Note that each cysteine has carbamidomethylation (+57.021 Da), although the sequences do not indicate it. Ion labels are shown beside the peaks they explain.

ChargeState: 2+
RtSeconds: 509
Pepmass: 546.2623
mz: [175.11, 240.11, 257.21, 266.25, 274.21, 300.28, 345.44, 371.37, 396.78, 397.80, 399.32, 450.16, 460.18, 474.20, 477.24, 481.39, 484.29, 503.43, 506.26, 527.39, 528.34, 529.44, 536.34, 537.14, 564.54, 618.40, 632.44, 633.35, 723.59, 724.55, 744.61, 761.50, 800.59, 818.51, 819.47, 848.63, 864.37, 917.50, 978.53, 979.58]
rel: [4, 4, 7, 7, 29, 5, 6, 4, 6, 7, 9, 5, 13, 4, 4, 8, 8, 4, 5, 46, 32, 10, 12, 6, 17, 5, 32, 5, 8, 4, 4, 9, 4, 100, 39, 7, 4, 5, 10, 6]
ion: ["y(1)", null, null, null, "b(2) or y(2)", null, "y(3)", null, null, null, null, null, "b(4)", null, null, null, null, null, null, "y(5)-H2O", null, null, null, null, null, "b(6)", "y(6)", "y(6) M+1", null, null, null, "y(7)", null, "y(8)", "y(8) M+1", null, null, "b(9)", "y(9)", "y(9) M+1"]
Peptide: ICGESAEAVR - very high, 99%
Modifications: only the fixed ones
Formula: C43H74N14O17S
Error: +2.1 ppm
Matched intensity: 61%
Bond coverage: 7 of 9
Residues whose order the peaks leave open: S5-A6, A8-V9

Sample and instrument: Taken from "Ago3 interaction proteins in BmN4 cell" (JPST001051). Source species: Bombyx mori. Sample conditions: strain: BmN4; material: cell lysate; extract: anti-Ago3 immunoprecipitate. Proteolysis: trypsin. Tandem mass spectra were obtained on LTQ Orbitrap Velos by means of CID fragmentation. Low-resolution MS/MS; allow 0.5 m/z on fragment masses.